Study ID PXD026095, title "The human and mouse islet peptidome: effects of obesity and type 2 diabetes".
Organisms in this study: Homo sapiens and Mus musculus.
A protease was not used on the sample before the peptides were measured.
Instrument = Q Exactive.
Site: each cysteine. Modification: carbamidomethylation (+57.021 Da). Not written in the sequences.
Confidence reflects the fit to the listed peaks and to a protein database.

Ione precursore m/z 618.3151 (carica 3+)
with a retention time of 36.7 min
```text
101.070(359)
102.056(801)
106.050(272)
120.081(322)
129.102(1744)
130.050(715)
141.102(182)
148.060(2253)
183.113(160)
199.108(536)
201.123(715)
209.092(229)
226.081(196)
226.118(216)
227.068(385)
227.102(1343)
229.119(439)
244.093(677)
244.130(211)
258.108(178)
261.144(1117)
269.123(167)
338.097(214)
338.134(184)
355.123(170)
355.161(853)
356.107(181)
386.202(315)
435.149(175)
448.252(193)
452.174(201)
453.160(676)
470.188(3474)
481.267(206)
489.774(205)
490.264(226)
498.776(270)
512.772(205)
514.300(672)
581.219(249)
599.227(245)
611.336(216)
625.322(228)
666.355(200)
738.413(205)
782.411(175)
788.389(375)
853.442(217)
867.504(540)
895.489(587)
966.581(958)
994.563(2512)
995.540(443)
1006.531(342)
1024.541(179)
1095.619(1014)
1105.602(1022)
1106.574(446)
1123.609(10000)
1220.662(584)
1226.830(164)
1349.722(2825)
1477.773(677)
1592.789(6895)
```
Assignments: 101.07 (Imm-Q) | 102.06 (Imm-E) | 120.08 (b3-H2O++) | 130.05 (y1-H2O+) | 148.06 (y1+) | 183.11 (b2-NH3+) | 199.11 (internal EP-CO) | 201.12 (internal VE-CO) | 209.09 (internal EP-H2O) | 227.10 (internal EP) | 229.12 (internal VE) | 244.09 (internal QD) | 258.11 (internal EQ) | 261.14 (y2+) | 269.12 (internal PNG) | 355.16 (internal PEQ) | 386.20 (b4+) | 448.25 (b9++) | 470.19 (internal PEQD) | 514.30 (b5+) | 666.36 (b13-H2O++) | 782.41 (b8+) | 788.39 (b15-NH3++) | 853.44 (b16++) | 867.50 (a9+) | 895.49 (b9+) | 994.56 (b10+) | 1095.62 (a11+) | 1105.60 (b11-H2O+) | 1106.57 (b11-NH3+) | 1123.61 (b11+) | 1220.66 (b12+) | 1477.77 (b14+) | 1592.79 (b15+)
Candidate: KAGEKPNGLVEPEQDLE
Chance of being right: 0.99
Mods: none
Elemental formula: C79H129N21O30
Precursor error: +1.1 ppm
Backbone bonds with an ion: 10 of 16
Protein match: Secretogranin-2 (Scg2, Q03517)
Location: 372-388
Species: Mus musculus
Neutral mass: 1851.923 Da
Residues whose order the peaks leave open: K1-E4, P6-G8, E13-Q14